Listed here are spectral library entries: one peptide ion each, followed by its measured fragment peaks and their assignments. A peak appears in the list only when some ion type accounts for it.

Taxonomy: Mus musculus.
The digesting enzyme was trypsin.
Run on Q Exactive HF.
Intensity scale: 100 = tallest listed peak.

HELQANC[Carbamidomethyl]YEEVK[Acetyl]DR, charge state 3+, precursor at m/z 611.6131
	m/z = 126.092 | rel = 33 | ion = Imm-K(ac)-NH3
	m/z = 136.076 | rel = 100 | ion = Imm-Y
	m/z = 175.119 | rel = 55 | ion = y1
	m/z = 267.109 | rel = 34 | ion = b2
	m/z = 290.146 | rel = 23 | ion = y2
	m/z = 427.186 | rel = 39 | ion = b7++
	m/z = 460.251 | rel = 46 | ion = y3
	m/z = 508.249 | rel = 37 | ion = b4
	m/z = 551.297 | rel = 15 | ion = a5
	m/z = 559.317 | rel = 42 | ion = y4
	m/z = 579.288 | rel = 35 | ion = b5
	m/z = 688.366 | rel = 58 | ion = y5
	m/z = 817.409 | rel = 80 | ion = y6
	m/z = 980.466 | rel = 25 | ion = y7
Probability correct: 99%